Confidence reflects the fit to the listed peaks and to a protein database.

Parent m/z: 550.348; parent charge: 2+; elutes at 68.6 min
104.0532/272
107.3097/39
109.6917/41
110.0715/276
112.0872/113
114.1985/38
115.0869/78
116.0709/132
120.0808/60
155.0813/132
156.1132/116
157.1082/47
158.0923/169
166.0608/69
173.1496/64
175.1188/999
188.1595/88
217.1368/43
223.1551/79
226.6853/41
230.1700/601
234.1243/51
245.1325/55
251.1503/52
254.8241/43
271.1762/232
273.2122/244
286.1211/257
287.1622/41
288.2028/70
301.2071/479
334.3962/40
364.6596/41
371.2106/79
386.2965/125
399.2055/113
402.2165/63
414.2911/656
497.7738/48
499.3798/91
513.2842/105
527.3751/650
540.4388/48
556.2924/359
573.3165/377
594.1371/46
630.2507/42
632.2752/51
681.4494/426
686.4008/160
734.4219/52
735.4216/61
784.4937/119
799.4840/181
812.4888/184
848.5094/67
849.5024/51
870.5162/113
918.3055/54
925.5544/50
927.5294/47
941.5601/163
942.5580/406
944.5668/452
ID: (tmt)-ALLPGMLR (99%)
Elemental formula: C47[13C]4H91N12[15N]O11S; Share of listed intensity explained: 69%; Bonds covered: 6 of 7; Order taken from the database: P4-G5
Peaks accounted for:
104.0532/272 imm M
107.3097/39 unassigned
109.6917/41 unassigned
110.0715/276 unassigned
112.0872/113 imm R-17
114.1985/38 unassigned
115.0869/78 unassigned
116.0709/132 unassigned
120.0808/60 unassigned
155.0813/132 internal PG
156.1132/116 unassigned
157.1082/47 y1-18
158.0923/169 y1-17
166.0608/69 unassigned
173.1496/64 unassigned
175.1188/999 y1
188.1595/88 unassigned
217.1368/43 internal ML-28
223.1551/79 unassigned
226.6853/41 unassigned
230.1700/601 cleaved tag
234.1243/51 unassigned
245.1325/55 internal ML
251.1503/52 unassigned
254.8241/43 unassigned
271.1762/232 y2-17
273.2122/244 a1
286.1211/257 internal PGM
287.1622/41 y5^2
288.2028/70 y2
301.2071/479 b1
334.3962/40 unassigned
364.6596/41 unassigned
371.2106/79 unassigned
386.2965/125 a2
399.2055/113 internal LPGM
402.2165/63 y3-17
414.2911/656 b2
497.7738/48 unassigned
499.3798/91 a3
513.2842/105 unassigned
527.3751/650 b3
540.4388/48 unassigned
556.2924/359 y5-17
573.3165/377 y5
594.1371/46 unassigned
630.2507/42 unassigned
632.2752/51 unassigned
681.4494/426 b5
686.4008/160 y6
734.4219/52 unassigned
735.4216/61 unassigned
784.4937/119 a6
799.4840/181 y7
812.4888/184 b6
848.5094/67 unassigned
849.5024/51 unassigned
870.5162/113 unassigned
918.3055/54 unassigned
925.5544/50 unassigned
927.5294/47 unassigned
941.5601/163 unassigned
942.5580/406 unassigned
944.5668/452 unassigned

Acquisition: Derived from Oryctolagus cuniculus. Conditions of this sample: strain: New Zealand White; material: left ventricular myocardium; tmt channels: daunorubicin-treated and saline control, 3 animals each. Protein digestion was performed with trypsin. Fragmentation by HCD; spectra measured on Q Exactive.